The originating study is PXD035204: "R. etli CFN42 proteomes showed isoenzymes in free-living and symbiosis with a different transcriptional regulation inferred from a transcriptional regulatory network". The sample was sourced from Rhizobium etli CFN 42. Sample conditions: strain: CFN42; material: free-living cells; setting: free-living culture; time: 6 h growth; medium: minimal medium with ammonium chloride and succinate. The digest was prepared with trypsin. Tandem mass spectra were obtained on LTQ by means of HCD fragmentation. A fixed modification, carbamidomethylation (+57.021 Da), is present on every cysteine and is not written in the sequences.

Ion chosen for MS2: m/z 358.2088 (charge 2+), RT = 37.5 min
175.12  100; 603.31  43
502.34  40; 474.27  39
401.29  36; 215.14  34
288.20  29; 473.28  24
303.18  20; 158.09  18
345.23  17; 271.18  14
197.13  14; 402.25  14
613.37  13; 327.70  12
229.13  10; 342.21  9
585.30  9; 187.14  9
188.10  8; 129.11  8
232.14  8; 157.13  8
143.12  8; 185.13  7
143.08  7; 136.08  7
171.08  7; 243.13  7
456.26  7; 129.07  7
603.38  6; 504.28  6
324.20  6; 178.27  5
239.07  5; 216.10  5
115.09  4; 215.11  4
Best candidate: IAGEIGR
Est. probability: 0.55
Competing matches: ALGEGLR - 0.30; EIAVAGR - 0.10
Measured neutral mass: 714.403 Da
Matched peaks for the first candidate: a2 (157.13) | y1-17 (158.09) | y1 (175.12) | b2 (185.13) | y2-17 (215.11) | y2 (232.14) | y3 (345.23) | y4-18 (456.26) | y4 (474.27) | y6-17 (585.30)